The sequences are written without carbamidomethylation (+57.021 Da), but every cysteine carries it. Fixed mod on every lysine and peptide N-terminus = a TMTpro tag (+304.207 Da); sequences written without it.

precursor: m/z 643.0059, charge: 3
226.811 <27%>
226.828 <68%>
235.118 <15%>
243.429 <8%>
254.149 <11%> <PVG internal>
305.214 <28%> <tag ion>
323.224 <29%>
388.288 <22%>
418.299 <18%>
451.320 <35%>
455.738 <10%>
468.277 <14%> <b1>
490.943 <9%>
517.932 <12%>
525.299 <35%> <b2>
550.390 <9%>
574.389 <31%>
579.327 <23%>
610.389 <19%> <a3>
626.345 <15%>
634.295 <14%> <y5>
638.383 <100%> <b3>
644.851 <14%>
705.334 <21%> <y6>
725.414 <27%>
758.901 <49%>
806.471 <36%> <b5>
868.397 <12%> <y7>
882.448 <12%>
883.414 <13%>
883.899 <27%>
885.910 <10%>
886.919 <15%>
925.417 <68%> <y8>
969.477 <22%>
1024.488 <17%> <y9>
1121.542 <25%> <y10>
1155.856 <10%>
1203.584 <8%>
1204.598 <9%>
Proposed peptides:
* YGLPAPVGYACTTPR (prob. 99%)
PTMs: only the fixed ones | Precursor mass error: -1.8 ppm | Matched intensity: 42% | Neutral mass: 1925.996 Da

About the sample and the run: Enzyme used for proteolysis: trypsin. What were the spectra measured on? Orbitrap Fusion Lumos.